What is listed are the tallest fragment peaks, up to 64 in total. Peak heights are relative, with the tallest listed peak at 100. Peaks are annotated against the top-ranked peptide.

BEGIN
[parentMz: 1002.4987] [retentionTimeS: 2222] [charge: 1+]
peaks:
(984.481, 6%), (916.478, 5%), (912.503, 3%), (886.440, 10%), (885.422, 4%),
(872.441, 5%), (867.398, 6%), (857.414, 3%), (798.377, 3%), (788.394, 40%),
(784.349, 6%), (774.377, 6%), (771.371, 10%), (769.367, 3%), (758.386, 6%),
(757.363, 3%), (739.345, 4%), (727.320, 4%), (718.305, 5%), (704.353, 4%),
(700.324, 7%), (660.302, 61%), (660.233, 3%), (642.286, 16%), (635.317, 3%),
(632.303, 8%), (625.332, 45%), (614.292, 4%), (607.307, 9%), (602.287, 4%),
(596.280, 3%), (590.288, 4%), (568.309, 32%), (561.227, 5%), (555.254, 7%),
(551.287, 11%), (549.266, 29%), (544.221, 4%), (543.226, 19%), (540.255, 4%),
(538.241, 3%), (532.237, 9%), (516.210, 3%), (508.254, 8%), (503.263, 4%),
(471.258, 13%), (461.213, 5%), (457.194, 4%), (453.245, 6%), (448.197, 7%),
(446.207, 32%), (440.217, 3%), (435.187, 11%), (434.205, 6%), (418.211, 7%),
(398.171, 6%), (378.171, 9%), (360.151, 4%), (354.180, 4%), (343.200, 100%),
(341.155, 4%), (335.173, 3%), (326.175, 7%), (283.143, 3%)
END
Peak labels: 343.200 -> y3 +PQV; 471.258 -> y4 +Q; 568.309 -> y5 +P; 625.332 -> y6 +G; 788.394 -> y7 +Y; 378.171 -> b3 +DVY; 435.187 -> b4 +G; 532.237 -> b5 +P; 660.302 -> b6 +Q; 757.363 -> b7 +P; 885.422 -> b8 +Q; 453.245 -> y4-H2O; 551.287 -> y5-NH3; 771.371 -> y7-NH3; 642.286 -> b6-H2O; 739.345 -> b7-H2O; 867.398 -> b8-H2O; 632.303 -> a6; 857.414 -> a8; 984.481 -> parent-H2O; 283.143 -> int. GPQ; 354.180 -> int. QPQ; 446.207 -> int. YGPQ
Best hit: DVYGPQPQV
How sure: high
Modified residues: none | Elemental formula: C45H67N11O15 | Error: +9.6 ppm | Intensity explained: 65% | Bond coverage: 7 of 8 | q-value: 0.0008 | Organism: Homo sapiens

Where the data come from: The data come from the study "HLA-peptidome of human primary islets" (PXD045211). The sample was prepared from Homo sapiens. Sample conditions: material: pancreatic islets; clinical group: non-diabetic donor; treatment: none (untreated); extract: HLA class I-bound peptides (W6/32 immunoprecipitation). No protease was used to prepare these peptides. The instrument was timsTOF SCP.